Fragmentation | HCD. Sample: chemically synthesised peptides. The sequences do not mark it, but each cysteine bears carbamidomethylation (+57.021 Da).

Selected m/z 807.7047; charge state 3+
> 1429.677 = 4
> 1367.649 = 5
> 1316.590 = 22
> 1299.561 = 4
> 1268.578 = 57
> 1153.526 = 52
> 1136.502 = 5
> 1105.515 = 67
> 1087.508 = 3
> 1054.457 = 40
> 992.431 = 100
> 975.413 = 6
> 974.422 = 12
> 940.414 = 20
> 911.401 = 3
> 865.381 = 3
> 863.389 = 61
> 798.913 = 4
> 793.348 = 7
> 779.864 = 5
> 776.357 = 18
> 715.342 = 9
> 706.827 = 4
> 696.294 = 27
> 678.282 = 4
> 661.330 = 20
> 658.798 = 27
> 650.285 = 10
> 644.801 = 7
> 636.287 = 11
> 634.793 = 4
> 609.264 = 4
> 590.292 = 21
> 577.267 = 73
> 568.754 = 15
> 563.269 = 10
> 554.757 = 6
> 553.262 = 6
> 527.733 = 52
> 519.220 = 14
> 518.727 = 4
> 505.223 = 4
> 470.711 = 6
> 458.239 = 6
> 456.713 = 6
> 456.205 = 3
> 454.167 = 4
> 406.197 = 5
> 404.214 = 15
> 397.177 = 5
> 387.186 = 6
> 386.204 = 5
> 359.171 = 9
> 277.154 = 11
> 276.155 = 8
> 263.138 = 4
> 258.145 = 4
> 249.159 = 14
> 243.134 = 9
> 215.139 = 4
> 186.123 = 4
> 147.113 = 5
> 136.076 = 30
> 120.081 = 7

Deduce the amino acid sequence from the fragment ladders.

Taking the precursor at m/z 807.7047 with its charge of 3+, we get a neutral mass of 2420.092 Da.

y series (read from the C-terminus; start 19.018, water plus a proton):
y1 147.113: +128.095 = K
y2 276.155: +129.042 = E
y3 404.214: +128.059 = Q
y4 590.292: +186.078 = W
y5 661.330: +71.038 = A
y6 776.357: +115.027 = D
y7 863.389: +87.032 = S
y8 992.431: +129.042 = E
y9 1105.515: +113.084 = L/I
y10 1268.578: +163.063 = Y
y11 1367.649: +99.071 = V
Mass difference, last y ion to MH+: 1053.45 = residues not identified by this step

b series, read from the N-terminus, starting from a proton (1.007):
b2 243.134: +242.127 = tentatively E + L/I, or K + N, order unknown
b? 696.294: +453.160 = residues not identified by this step
b? 793.348: +97.054 = P
b? 940.414: +147.066 = F
b? 1054.457: +114.043 = N
b? 1153.526: +99.069 = V
b? 1316.590: +163.064 = Y
b? 1429.677: +113.087 = L/I

So far the sequence reads (242.127 Da)(453.160 Da)PFNVYLESDAWQEK, with masses in place of the unread parts. Leu and Ile weigh the same, so both are written L.

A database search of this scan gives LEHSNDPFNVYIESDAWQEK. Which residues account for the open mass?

242.127: LE, 242.127 by calculation
453.160: HSND, 453.161 by calculation
Whole peptide: calculated 2420.092 Da, measured 2420.092.

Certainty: confident
Peak assignments: immonium F = 120.08 | immonium Y = 136.08 | y(1) = 147.11 | a(2) = 215.14 | b(2) = 243.13 | int YI-CO = 249.16 | y(2)-H2O = 258.15 | int VY = 263.14 | y(2) = 276.16 | int YI = 277.15 | int PFN = 359.17 | y(3)-H2O = 386.20 | y(3)-NH3 = 387.19 | b(7)++ = 397.18 | y(3) = 404.21 | int YIE = 406.20 | int HSND = 454.17 | int PFNV = 458.24 | b(8)++ = 470.71 | b(9)-H2O++ = 518.73 | b(9)-NH3++ = 519.22 | b(9)++ = 527.73 | y(9)++ = 553.26 | b(10)-NH3++ = 568.75 | b(10)++ = 577.27 | y(4) = 590.29 | y(10)++ = 634.79 | b(11)-NH3++ = 650.29 | b(11)++ = 658.80 | y(5) = 661.33 | b(6)-H2O = 678.28 | b(6) = 696.29 | b(12)-NH3++ = 706.83 | b(12)++ = 715.34 | y(6) = 776.36 | b(13)++ = 779.86 | b(7) = 793.35 | y(7) = 863.39 | b(8) = 940.41 | y(8)-H2O = 974.42 | y(8)-NH3 = 975.41 | y(8) = 992.43 | b(9) = 1054.46 | y(9)-H2O = 1087.51 | y(9) = 1105.52 | b(10)-NH3 = 1136.50 | b(10) = 1153.53 | y(10) = 1268.58 | b(11)-NH3 = 1299.56 | b(11) = 1316.59 | y(11) = 1367.65 | b(12) = 1429.68